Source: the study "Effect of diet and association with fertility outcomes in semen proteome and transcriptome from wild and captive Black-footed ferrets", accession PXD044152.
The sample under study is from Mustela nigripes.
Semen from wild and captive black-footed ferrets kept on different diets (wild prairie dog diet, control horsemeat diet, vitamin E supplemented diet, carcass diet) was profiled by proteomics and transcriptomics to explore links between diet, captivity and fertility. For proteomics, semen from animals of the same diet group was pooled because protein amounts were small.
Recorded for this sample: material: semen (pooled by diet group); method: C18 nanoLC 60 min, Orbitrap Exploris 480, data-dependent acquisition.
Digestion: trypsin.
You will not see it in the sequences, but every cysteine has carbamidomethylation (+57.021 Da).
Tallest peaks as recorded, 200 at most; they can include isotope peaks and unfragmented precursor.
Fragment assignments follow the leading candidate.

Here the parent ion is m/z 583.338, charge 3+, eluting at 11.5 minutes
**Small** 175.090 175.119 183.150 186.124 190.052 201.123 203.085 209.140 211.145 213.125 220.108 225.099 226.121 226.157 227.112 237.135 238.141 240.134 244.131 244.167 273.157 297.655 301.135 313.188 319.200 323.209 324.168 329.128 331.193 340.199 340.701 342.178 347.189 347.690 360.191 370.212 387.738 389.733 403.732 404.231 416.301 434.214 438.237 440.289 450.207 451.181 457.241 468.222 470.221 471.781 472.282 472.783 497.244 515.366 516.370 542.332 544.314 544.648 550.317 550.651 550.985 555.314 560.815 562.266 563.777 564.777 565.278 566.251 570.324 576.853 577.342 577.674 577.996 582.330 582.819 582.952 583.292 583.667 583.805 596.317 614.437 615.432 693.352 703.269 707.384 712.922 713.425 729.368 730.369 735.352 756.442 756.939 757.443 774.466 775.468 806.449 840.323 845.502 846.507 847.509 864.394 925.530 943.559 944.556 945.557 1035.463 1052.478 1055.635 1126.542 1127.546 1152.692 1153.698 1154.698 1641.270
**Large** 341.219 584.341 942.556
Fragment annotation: 175.119 (y1), 209.140 (a2), 237.135 (b2), 238.141 (b2 iso1), 273.157 (int SGK), 324.168 (b3), 329.128 (int PAC), 347.189 (b7^2), 360.191 (int SSGK), 387.738 (y6^2), 403.732 (b8^2), 404.231 (b8^2 iso1), 416.301 (y3), 450.207 (b5-18), 468.222 (b5), 471.781 (y8^2), 472.282 (y8^2 iso1), 472.783 (y8^2 iso2), 515.366 (y4), 516.370 (y4 iso1), 550.317 (y15^3), 550.651 (y15^3 iso1), 550.985 (y15^3 iso2), 576.853 (y10^2), 577.342 (parent-18^3), 577.674 (parent-18^3 iso1), 596.317 (b6), 614.437 (y5), 712.922 (y13^2), 713.425 (y13^2 iso1), 756.442 (y14^2), 756.939 (y14^2 iso1), 757.443 (y14^2 iso2), 774.466 (y6), 775.468 (y6 iso1), 806.449 (b8), 845.502 (y7), 846.507 (y7 iso1), 847.509 (y7 iso2), 925.530 (y8-17), 942.556 (y8), 943.559 (y8 iso1), 944.556 (y8 iso2), 945.557 (y8 iso3), 1055.635 (y9), 1152.692 (y10), 1153.698 (y10 iso1), 1154.698 (y10 iso2)
Leading candidate: VHSSGKPIPACVVLKR (prob. 99%)
Chemical formula: C77H134N24O20S
Theoretical neutral mass: 1746.9927 Da
Matched intensity: 32%
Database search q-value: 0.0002
Observed mass: 1746.992 Da
Order taken from the database: S4-G5, L14-K15